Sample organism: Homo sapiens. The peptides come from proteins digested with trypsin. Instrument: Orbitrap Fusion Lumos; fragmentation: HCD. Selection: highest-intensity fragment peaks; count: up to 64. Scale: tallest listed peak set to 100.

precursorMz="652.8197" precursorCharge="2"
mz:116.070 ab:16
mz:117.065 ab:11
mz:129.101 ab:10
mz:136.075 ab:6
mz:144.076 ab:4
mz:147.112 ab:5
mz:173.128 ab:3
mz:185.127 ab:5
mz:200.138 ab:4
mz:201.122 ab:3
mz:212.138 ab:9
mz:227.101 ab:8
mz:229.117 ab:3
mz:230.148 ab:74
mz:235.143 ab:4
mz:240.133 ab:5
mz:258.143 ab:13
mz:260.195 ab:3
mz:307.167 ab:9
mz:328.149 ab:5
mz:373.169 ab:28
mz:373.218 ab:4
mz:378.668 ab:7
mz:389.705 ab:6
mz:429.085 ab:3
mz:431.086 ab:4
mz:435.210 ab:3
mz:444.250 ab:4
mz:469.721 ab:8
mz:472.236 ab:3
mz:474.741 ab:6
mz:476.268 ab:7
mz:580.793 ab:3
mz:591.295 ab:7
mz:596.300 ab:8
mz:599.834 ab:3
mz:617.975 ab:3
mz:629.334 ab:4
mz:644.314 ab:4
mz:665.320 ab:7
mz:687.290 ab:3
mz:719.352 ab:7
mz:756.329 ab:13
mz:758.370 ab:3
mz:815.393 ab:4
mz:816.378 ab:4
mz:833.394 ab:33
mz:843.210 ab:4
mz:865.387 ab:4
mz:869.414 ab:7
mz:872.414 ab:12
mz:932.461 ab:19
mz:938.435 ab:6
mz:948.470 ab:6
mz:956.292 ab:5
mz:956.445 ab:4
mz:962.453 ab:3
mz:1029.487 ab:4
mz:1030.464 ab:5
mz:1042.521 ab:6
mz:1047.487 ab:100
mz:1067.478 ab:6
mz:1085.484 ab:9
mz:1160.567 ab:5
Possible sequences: {"[Carbamidomethyl]-SLDVNQDSELK": "65%"}
Measured neutral mass: 1303.625 Da
Assigned peaks: 117.07 a1; 129.10 y1-18; 147.11 y1; 201.12 int. LD-28; 229.12 int. LD; 230.15 a2; 240.13 b2-18; 258.14 b2; 260.20 y2; 373.17 b3; 472.24 b4; 476.27 y4; 580.79 y10^2; 591.30 y5; 719.35 y6; 833.39 y7; 932.46 y8; 1029.49 y9-18; 1030.46 y9-17; 1047.49 y9; 1160.57 y10